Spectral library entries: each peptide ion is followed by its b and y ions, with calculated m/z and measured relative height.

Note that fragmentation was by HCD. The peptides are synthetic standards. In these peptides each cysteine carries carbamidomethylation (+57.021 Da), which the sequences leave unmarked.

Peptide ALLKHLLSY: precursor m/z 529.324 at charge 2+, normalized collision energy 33
  182.081 (rel. int. 59) [y(1)]
  185.128 (rel. int. 33) [b(2)]
  269.113 (rel. int. 100) [y(2)]
  282.187 (rel. int. 4) [b(5)^2+]
  298.213 (rel. int. 6) [b(3)]
  338.729 (rel. int. 11) [b(6)^2+]
  382.197 (rel. int. 3) [y(3)]
  395.271 (rel. int. 9) [b(7)^2+]
  426.307 (rel. int. 5) [b(4)]
  437.263 (rel. int. 20) [y(7)^2+]
  438.787 (rel. int. 13) [b(8)^2+]
  493.805 (rel. int. 10) [y(8)^2+]
  495.281 (rel. int. 1) [y(4)]
  563.366 (rel. int. 26) [b(5)]
  632.340 (rel. int. 16) [y(5)]
  676.450 (rel. int. 68) [b(6)]
  760.435 (rel. int. 23) [y(6)]
  789.535 (rel. int. 45) [b(7)]
  873.519 (rel. int. 30) [y(7)]
  876.567 (rel. int. 7) [b(8)]
  986.603 (rel. int. 2) [y(8)]

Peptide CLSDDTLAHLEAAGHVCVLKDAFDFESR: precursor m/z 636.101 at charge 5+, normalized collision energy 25
  175.119 (rel. int. 14) [y(1)]
  262.151 (rel. int. 43) [y(2)]
  274.122 (rel. int. 100) [b(2)]
  361.154 (rel. int. 18) [b(3)]
  391.194 (rel. int. 18) [y(3)]
  400.682 (rel. int. 9) [y(6)^2+]
  507.221 (rel. int. 11) [b(9)^2+]
  531.244 (rel. int. 18) [b(15)^3+]
  538.262 (rel. int. 61) [y(4)]
  557.762 (rel. int. 10) [y(9)^2+]
  564.267 (rel. int. 10) [b(16)^3+]
  617.633 (rel. int. 19) [y(16)^3+]
  641.312 (rel. int. 29) [y(17)^3+]
  653.289 (rel. int. 81) [y(5)]
  663.838 (rel. int. 8) [y(11)^2+]
  722.021 (rel. int. 18) [y(19)^3+]
  743.853 (rel. int. 64) [y(12)^2+]
  767.708 (rel. int. 44) [y(20)^3+]
  791.387 (rel. int. 57) [y(21)^3+]
  793.388 (rel. int. 41) [y(13)^2+]
  800.357 (rel. int. 38) [y(6)]
  829.081 (rel. int. 20) [y(22)^3+]
  862.764 (rel. int. 13) [y(23)^3+]
  871.394 (rel. int. 16) [y(7)]
  901.106 (rel. int. 42) [y(24)^3+]
  939.448 (rel. int. 26) [y(25)^3+]
  961.465 (rel. int. 19) [y(17)^2+]
  968.459 (rel. int. 12) [y(26)^3+]
  986.421 (rel. int. 24) [y(8)]
  1082.528 (rel. int. 13) [y(19)^2+]

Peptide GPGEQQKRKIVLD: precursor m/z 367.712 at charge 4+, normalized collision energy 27
  134.045 (rel. int. 100) [y(1)]
  155.081 (rel. int. 22) [b(2)]
  212.103 (rel. int. 3) [b(3)]
  247.129 (rel. int. 13) [y(2)]
  407.907 (rel. int. 3) [b(11)^3+]
  438.589 (rel. int. 39) [y(11)^3+]
  445.602 (rel. int. 5) [b(12)^3+]
  470.940 (rel. int. 24) [y(12)^3+]
  561.823 (rel. int. 4) [b(10)^2+]
  564.348 (rel. int. 15) [y(9)^2+]
  611.357 (rel. int. 13) [b(11)^2+]
  657.380 (rel. int. 6) [y(11)^2+]